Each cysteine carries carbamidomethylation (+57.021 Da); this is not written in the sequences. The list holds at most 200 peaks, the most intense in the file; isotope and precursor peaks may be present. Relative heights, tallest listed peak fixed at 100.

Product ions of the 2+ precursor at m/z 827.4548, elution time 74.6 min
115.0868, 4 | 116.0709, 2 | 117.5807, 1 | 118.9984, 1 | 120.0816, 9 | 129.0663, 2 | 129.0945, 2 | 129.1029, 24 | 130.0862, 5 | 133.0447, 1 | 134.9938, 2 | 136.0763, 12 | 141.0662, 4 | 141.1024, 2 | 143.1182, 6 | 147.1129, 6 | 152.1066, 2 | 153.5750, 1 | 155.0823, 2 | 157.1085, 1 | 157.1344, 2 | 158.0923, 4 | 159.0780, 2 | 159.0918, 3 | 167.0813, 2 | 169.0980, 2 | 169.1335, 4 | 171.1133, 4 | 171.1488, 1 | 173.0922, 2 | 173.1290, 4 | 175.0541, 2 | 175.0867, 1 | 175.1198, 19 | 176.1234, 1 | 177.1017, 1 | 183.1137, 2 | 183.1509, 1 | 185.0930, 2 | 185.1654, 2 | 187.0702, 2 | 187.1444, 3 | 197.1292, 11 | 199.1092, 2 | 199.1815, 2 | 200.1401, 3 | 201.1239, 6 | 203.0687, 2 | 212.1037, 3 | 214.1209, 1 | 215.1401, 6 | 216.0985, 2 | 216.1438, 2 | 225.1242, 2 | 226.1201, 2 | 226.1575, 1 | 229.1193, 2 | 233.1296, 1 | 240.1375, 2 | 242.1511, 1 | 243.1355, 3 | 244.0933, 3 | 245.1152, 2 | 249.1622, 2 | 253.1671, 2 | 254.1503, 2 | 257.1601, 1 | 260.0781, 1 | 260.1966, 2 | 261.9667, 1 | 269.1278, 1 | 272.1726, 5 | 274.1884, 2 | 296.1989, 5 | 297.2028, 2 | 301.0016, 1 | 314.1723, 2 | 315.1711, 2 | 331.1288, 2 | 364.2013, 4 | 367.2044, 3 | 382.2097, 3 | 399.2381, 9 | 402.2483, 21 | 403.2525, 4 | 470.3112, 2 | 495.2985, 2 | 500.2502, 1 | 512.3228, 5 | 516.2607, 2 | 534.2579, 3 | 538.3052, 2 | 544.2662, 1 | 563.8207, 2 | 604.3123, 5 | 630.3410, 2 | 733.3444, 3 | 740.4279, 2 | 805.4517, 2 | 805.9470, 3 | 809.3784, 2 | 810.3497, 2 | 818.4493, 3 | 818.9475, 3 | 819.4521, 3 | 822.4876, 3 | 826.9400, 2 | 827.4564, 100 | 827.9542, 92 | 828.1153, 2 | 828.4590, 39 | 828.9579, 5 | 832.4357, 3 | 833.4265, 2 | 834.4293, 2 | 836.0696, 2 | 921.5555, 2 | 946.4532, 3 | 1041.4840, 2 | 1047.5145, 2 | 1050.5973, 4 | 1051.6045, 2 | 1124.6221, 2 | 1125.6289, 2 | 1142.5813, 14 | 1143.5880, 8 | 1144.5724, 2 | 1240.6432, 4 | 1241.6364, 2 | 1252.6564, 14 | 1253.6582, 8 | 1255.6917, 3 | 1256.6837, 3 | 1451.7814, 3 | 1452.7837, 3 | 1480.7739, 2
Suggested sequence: (+27.99)-TLRLPVNVESDQVR [85%]
Molecular formula: C70H120N22O24 | Calculated monoisotopic mass: 1652.8846 Da | Precursor neutral mass: 1652.895 Da
Marked peaks: 157.1085 y1-18, 158.0923 y1-17, 175.1198 y1, 176.1234 y1+i, 215.1401 a2, 216.1438 a2+i, 225.1242 b2-18, 243.1355 b2, 257.1601 y2-17, 274.1884 y2, 331.1288 SDQ internal, 382.2097 b3-17, 399.2381 b3, 402.2483 y3, 403.2525 y3+i, 495.2985 b4-17, 500.2502 y4-17, 512.3228 b4, 604.3123 y5, 733.3444 y6, 805.4517 b7-17, 818.4493 parent-18(2+), 818.9475 parent-18(2+)+i, 819.4521 parent-18(2+)+2i, 822.4876 b7, 827.4564 parent(2+), 827.9542 parent(2+)+i, 828.4590 parent(2+)+2i, 828.9579 parent(2+)+3i, 921.5555 b8, 946.4532 y8, 1050.5973 b9, 1051.6045 b9+i, 1142.5813 y10, 1143.5880 y10+i, 1252.6564 b11, 1253.6582 b11+i

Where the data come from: The study covers Candidatus Kuenenia stuttgartensis and Candidatus Brocadia sapporoensis. Bead-beating lysis, TCA precipitation, reduction/alkylation, trypsin digestion, HLB desalting, optional ZIC glycopeptide enrichment or in-gel digestion; nanoLC C18 on Q Exactive Plus, DDA top10 (MS2 17K or 140K resolution). Conditions of this sample: material: enrichment culture biomass. Protein cleavage by trypsin. MS/MS fragmentation: HCD.